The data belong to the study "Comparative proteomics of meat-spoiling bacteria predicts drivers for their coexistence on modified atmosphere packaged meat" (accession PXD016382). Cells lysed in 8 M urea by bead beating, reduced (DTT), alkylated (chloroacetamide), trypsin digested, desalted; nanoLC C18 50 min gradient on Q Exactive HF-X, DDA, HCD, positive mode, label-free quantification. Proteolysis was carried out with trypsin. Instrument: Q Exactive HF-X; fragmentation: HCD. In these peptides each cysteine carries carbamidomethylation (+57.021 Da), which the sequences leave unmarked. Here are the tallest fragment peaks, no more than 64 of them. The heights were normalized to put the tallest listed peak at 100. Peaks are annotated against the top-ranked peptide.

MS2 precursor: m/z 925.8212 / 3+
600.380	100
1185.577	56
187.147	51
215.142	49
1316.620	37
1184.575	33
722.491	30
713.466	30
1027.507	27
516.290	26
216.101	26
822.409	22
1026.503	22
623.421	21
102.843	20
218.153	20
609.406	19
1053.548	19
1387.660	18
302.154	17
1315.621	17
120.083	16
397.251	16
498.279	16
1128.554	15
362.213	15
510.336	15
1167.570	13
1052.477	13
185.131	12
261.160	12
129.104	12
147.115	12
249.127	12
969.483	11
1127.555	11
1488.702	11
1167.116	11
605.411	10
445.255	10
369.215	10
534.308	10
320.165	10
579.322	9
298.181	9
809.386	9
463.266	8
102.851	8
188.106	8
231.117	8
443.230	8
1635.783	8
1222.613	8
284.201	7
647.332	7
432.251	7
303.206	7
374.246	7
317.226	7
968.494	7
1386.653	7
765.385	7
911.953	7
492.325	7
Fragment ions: 147.115 is y1 | 261.160 is y2 | 374.246 is y3 | 445.255 is y8^2 | 911.953 is y16^2 | 968.494 is y17^2 | 1053.548 is y19^2 | 1167.116 is y21^2 | 216.101 is b2 | 443.230 is b4 | 129.104 is y1-H2O | 188.106 is a2 | 302.154 is a3
Leading candidate: NTNLNLGLLSEDMKVDELDSSIINK (confidence 90%)
Theoretical neutral mass: 2774.4008 Da | Error: +14.8 ppm | Explained intensity: 14% | Bonds covered: 9 of 24 | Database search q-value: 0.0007 | Source protein: Uncharacterized protein (CNY62_02905, A0A291BW23) | Position in protein: 519-543 | Organism: Brochothrix thermosphacta | Order not fixed by the main ion series: N1-T2, N3-L4, N5-L6, G7-L8, S10-E17, L18-I22
Probable second peptide in the scan: TIFTAMGTGFGGEFDVAK (2+, m/z 924.96): 215.142 is b2 | 218.153 is y2 | 362.213 is b3 | 432.251 is y4 | 579.322 is y5 | 765.385 is y7 | 822.409 is y8 | 969.483 is y9 | 1026.503 is y10 | 1027.507 is b10 | 1127.555 is y11 | 1184.575 is y12 | 1315.621 is y13 | 1386.653 is y14